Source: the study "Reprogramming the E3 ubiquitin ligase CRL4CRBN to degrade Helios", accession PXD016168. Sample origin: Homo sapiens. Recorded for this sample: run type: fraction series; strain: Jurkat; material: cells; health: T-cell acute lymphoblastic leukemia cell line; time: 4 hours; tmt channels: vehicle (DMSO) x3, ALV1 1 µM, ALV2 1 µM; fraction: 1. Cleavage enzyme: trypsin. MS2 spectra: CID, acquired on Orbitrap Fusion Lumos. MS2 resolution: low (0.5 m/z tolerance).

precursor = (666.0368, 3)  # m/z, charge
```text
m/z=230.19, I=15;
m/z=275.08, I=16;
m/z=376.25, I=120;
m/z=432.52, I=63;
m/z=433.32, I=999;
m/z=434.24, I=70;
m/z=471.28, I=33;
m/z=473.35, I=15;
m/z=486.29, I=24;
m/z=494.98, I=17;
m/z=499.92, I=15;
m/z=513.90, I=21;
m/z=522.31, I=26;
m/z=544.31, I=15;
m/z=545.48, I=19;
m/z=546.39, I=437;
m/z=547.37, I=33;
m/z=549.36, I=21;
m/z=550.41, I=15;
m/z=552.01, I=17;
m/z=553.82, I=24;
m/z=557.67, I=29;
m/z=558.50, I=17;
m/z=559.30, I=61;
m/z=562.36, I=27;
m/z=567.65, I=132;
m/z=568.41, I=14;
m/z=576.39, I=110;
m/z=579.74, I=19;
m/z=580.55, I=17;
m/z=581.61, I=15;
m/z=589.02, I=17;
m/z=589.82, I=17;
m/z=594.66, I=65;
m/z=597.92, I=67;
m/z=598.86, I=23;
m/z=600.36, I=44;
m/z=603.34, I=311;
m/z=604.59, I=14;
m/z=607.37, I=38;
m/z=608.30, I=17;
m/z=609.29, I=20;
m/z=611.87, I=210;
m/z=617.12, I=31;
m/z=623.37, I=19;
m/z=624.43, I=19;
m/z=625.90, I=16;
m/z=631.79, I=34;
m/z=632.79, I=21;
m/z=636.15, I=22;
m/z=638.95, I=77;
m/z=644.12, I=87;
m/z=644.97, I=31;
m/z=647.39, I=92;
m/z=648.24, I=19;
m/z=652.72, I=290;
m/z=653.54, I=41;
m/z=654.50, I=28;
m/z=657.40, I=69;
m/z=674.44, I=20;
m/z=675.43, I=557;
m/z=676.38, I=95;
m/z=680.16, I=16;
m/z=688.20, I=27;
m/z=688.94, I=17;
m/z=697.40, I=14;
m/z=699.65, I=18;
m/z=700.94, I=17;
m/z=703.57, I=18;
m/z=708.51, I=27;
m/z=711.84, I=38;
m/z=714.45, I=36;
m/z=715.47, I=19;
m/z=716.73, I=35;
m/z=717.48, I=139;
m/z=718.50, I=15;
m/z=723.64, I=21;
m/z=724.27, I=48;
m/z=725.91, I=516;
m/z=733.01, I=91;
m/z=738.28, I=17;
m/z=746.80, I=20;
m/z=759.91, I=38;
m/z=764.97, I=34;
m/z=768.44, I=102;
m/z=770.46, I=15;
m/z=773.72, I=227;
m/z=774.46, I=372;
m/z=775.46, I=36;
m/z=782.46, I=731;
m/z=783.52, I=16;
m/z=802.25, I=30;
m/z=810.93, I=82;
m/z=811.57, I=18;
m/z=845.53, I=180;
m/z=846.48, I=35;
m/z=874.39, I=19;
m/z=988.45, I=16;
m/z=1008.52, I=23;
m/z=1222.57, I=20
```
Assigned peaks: [(376.25, "y1 +K[TMT6plex]"), (433.32, "y2 +G"), (546.39, "y3 +L"), (675.43, "y4 +E"), (774.46, "y5 +V"), (845.53, "y6 +A"), (1008.52, "y7 +Y"), (471.28, "b2 +K[TMT6plex]L"), (600.36, "b3 +E"), (714.45, "b4 +N"), (576.39, "b7²⁺ +C[Carbamidomethyl]NY"), (611.87, "b8²⁺ +A"), (725.91, "b10²⁺ +VE"), (782.46, "b11²⁺ +L"), (657.40, "y4-H2O"), (567.65, "b7-H2O²⁺ or b7-NH3²⁺"), (652.72, "b9-H2O²⁺ or b9-NH3²⁺"), (773.72, "b11-H2O²⁺ or b11-NH3²⁺"), (810.93, "b12²⁺ or y12-H2O²⁺"), (434.24, "y2 isotope"), (547.37, "y3 isotope"), (676.38, "y4 isotope"), (715.47, "b4 isotope"), (775.46, "y5 isotope")]
Best hit: K[TMT6plex]LENC[Carbamidomethyl]NYAVELGK[TMT6plex] (75%) or K[TMT6plex]IENC[Carbamidomethyl]NYAVELGK[TMT6plex] (15%)
I/L variants: identical fragment masses.
Measured neutral mass: 1995.089 Da